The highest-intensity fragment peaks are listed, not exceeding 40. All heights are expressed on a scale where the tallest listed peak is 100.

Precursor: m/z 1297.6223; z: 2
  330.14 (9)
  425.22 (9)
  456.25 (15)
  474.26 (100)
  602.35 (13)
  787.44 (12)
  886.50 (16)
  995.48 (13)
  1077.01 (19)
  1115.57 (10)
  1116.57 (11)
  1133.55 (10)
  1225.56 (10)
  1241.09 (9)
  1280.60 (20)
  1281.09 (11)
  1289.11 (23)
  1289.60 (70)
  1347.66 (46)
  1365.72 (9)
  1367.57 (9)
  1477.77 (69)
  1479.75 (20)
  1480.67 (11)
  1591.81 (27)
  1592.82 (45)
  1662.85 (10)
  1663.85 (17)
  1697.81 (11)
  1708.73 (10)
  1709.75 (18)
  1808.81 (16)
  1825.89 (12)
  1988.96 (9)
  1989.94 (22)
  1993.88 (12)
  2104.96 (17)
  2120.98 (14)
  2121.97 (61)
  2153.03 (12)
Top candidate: NGGTLYYM(diox)APEHLNDVNAKPTEK
P(correct): 0.90
Modifications: dioxidation on M8 | Molecular formula: C112H172N30O39S | Monoisotopic mass: 2593.2119 Da | Bonds covered: 11 of 22 | Protein match: Receptor-interacting serine/threonine-protein kinase 1 (RIPK1, Q13546) | Position in protein: 186-208 | Organism: Homo sapiens | Residues whose order the peaks leave open: N1-T4, L5-Y6, P10-E11, H12-L13, N14-D15, N17-A18, P20-K23
Fragment annotation: 474.26 [y(4)], 1289.60 [prec-NH3^2+i], 1592.82 [y(14)+i], 1591.81 [y(14)], 1289.11 [prec-NH3^2], 1709.75 [b(15)+i], 1663.85 [y(15)+i], 886.50 [y(8)], 456.25 [y(4)-H2O], 2120.98 [b(19)], 602.35 [y(5)], 787.44 [y(7)], 1825.89 [y(16)], 1116.57 [y(10)+i], 1115.57 [y(10)], 1662.85 [y(15)], 1708.73 [b(15)], 1988.96 [y(17)], 425.22 [b(5)-H2O], 1365.72 [y(12)], 330.14 [b(4)]

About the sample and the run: Species sampled: Homo sapiens. The study asks how tyrosine phosphorylation of RIPK1 regulates TNF-induced cell death and inflammation. For the proteomics part, Flag-tagged human RIPK1 was overexpressed in HEK293T cells and immunoprecipitated to identify associated proteins, including candidate kinases, by LC-MS/MS of excised gel bands. Conditions of this sample: strain: HEK293T; material: cells; genotype: overexpression of Flag-tagged human RIPK1; treatment: anti-Flag pull-down of Flag-RIPK1; extract: anti-Flag immunoprecipitate, in-gel tryptic digest. Enzymatic digestion was performed using trypsin. The measurements used Orbitrap Fusion as the mass spectrometer and HCD for fragmentation.